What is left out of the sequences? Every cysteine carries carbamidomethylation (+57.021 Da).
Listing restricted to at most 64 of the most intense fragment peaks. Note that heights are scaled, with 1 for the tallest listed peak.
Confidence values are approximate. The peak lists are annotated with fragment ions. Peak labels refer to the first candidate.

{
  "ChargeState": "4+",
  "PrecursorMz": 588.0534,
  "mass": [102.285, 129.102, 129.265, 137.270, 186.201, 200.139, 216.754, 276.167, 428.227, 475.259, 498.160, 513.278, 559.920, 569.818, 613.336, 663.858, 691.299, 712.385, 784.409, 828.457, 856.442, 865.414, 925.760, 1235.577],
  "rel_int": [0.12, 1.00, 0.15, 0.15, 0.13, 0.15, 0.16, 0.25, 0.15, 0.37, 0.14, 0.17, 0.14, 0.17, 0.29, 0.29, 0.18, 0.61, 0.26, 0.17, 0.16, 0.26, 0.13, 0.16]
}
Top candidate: none found
Observed mass: 2348.184 Da

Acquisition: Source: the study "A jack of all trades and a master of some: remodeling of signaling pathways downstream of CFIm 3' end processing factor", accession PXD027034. Biological source: Homo sapiens. Conditions of this sample: material: cultured cells (cell line). Run on Q Exactive HF.